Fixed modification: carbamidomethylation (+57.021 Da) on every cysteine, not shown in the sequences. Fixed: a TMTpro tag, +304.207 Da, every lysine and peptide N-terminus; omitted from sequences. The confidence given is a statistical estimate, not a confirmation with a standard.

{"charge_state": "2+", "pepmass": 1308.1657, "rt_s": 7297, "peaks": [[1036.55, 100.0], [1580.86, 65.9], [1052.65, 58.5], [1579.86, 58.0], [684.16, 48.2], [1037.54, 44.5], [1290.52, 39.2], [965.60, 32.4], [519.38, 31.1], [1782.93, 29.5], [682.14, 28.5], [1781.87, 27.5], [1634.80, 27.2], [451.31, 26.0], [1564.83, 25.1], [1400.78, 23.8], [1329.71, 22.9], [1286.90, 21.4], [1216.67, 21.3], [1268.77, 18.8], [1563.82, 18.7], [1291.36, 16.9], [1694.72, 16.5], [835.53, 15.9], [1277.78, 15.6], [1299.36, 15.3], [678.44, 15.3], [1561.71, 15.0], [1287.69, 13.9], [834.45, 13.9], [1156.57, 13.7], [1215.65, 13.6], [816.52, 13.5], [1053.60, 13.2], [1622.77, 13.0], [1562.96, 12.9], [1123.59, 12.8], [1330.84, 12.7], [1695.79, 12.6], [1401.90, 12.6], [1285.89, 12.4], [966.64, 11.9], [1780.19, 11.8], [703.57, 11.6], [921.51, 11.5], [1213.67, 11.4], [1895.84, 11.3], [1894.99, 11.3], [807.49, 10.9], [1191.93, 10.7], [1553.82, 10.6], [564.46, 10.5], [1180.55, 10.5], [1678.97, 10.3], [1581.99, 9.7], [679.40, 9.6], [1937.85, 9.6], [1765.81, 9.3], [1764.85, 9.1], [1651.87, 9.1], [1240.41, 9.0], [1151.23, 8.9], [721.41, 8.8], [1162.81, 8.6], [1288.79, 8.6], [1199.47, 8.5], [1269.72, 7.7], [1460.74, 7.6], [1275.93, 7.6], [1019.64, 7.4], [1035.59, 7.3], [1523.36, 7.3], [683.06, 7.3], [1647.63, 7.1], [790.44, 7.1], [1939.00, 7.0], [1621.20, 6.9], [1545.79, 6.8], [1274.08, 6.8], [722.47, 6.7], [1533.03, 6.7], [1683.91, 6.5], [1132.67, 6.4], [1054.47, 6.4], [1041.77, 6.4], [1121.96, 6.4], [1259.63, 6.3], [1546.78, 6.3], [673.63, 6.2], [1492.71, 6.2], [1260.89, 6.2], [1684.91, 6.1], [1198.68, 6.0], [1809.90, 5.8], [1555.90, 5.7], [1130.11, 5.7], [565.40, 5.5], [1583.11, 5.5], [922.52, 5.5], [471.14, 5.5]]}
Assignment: VDTTLSDSYNYSGTENLK
P(correct): 99%
Alternatives: none in contention
Elemental formula: C101[13C]14H181N23[15N]4O41
Calculated monoisotopic mass: 2614.3259 Da
Precursor mass error: -3.5 ppm
Cleavages seen: 14 of 17
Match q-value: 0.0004
Source protein: Zinc finger FYVE domain-containing protein 16 (ZFYVE16, Q7Z3T8)
Location: 211-228
Taxon: Homo sapiens
Observed mass: 2614.317 Da
Fragment matches: y1 = 451.31 | y2 = 564.46 | y3 = 678.44 | y4 = 807.49 | y6 = 965.60 | y7 = 1052.65 | y8 = 1215.65 | y9 = 1329.71 | y10 = 1492.71 | y11 = 1579.86 | y12 = 1694.72 | y13 = 1781.87 | y14 = 1894.99 | b2 = 519.38 | b4 = 721.41 | b5 = 834.45 | b6 = 921.51 | b7 = 1036.55 | b8 = 1123.59 | b10 = 1400.78 | b11 = 1563.82 | b15 = 1937.85 | y7-NH3 = 1035.59 | y8-NH3 = 1198.68 | y13-NH3 = 1764.85 | b4-H2O = 703.57 | b5-H2O = 816.52 | b9-H2O = 1268.77 | b11-H2O = 1545.79 | p-H2O²⁺ = 1299.36 | b6+i = 922.52 | y6+i = 966.64 | b7+i = 1037.54 | y7+i = 1053.60 | b9-H2O+i = 1269.72 | y9+i = 1330.84 | b10+i = 1401.90 | y11+i = 1580.86 | y12+i = 1695.79 | y13-NH3+i = 1765.81 | y13+i = 1782.93 | y14+i = 1895.84 | b15+i = 1939.00

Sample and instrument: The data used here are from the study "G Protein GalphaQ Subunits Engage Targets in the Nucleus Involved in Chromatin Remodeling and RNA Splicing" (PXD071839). The biological material was derived from Homo sapiens. Sample details: strain: HEK293A; material: cells; extract: streptavidin pulldown of biotinylated proteins; multiplexed conditions: Galphaq(Q209L)-TurboID, Galphaq(wild type)-TurboID, TurboID-CaaX control. The protease used was trypsin. Acquisition details: instrument Orbitrap Fusion, fragmentation CID. Fragments were measured at unit resolution, so match them within 0.5 m/z.